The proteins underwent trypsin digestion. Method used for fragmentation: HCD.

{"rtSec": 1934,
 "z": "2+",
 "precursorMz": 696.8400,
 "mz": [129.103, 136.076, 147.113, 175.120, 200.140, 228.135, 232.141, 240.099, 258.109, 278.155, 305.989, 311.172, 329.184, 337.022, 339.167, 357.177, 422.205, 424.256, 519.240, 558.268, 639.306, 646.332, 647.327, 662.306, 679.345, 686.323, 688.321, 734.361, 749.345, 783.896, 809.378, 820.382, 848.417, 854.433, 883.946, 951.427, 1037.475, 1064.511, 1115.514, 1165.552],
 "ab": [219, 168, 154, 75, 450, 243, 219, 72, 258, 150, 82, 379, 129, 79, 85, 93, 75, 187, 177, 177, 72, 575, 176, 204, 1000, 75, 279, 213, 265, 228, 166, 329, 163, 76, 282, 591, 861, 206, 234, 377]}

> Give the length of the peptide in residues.
Its length is 14 residues.

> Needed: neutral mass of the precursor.
Neutral mass: 1391.665 Da; formula: (m/z − 1.00728) × 2.

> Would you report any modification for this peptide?
No modification to report.

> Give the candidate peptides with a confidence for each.
NITIMASGNTGGEK [0.90]

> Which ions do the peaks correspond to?
m/z 129.10: y1-H2O
m/z 147.11: y1
m/z 200.14: a2
m/z 228.14: b2
m/z 311.17: b3-H2O
m/z 329.18: b3
m/z 424.26: b4-H2O
m/z 662.31: y7
m/z 688.32: p-NH3++
m/z 749.35: y8
m/z 820.38: y9
m/z 951.43: y10
m/z 1064.51: y11
m/z 1165.55: y12

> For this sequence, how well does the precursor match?
The calculated m/z comes out at 696.8430, for an error of -4.3 ppm.

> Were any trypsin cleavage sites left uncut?
No, none.